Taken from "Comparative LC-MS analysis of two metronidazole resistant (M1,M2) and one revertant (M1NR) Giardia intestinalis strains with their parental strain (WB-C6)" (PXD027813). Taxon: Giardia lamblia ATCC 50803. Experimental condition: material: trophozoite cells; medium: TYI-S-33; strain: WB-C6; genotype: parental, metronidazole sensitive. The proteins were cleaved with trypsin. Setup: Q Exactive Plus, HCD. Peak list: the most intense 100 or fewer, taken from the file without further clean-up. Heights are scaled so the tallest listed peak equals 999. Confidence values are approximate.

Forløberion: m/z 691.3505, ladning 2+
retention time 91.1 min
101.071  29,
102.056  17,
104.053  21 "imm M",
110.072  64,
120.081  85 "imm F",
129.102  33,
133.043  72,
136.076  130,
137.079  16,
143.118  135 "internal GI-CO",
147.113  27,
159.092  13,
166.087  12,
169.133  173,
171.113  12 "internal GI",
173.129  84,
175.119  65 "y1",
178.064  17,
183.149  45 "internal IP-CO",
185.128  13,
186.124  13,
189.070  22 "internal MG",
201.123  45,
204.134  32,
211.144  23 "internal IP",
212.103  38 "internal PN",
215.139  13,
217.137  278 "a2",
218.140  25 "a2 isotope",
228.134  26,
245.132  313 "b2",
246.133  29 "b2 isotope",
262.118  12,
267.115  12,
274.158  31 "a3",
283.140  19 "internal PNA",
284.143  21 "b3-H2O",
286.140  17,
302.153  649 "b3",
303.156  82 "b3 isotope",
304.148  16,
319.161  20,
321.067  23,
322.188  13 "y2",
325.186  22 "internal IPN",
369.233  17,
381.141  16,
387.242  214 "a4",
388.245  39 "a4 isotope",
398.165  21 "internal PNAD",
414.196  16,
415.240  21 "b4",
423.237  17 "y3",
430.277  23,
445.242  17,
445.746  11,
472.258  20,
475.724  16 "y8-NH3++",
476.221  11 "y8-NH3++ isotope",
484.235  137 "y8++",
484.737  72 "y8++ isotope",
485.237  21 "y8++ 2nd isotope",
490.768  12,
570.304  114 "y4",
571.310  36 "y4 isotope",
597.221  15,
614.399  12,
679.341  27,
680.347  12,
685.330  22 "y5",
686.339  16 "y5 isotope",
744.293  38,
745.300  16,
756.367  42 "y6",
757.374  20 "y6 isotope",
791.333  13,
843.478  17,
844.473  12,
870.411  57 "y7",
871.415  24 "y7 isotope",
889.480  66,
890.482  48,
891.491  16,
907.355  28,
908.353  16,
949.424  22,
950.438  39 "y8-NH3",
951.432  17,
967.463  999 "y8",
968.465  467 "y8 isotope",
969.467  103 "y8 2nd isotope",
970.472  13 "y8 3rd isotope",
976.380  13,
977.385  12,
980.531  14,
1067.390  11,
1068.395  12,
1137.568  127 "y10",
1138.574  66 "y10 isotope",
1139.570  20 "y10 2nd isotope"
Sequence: LMGIPNADFTFR
Estimated probability: 0.99
Competing matches: none
Elemental formula: C63H96N16O17S; Theoretical neutral mass: 1380.6860 Da; Mass error: +0.3 ppm; Share of listed intensity explained: 76%; Cleavages seen: 10 of 11; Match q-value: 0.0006; Protein: Uridine phosphorylase 1 (GL50803_009779, E2RU95); Location: 76-87; Protein's organism: Giardia intestinalis; Observed mass: 1380.686 Da; Peptide ends: one end was not made by the enzyme